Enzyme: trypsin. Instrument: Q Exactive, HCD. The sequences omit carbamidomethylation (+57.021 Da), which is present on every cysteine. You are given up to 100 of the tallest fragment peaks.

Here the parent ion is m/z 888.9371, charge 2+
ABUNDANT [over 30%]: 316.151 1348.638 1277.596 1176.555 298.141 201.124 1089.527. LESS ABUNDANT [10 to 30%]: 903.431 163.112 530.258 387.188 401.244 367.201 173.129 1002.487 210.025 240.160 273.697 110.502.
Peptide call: ISDIATSSVMELYGYK
ID confidence: firm, 99%
Mods: none
Elemental formula: C79H125N17O27S
Mass error: -3.1 ppm
Intensity explained: 82%
Cleavages seen: 10 of 15
Order not fixed by the main ion series: I1-S2, M10-L12, G14-K16
Fragment assignments:
mz,ion
173.129,a2+
201.124,b2+
298.141,b3-H2O+
316.151,b3+
367.201,y3+
387.188,internal SDIA
530.258,y4+
903.431,y7+
1002.487,y8+
1089.527,y9+
1176.555,y10+
1277.596,y11+
1348.638,y12+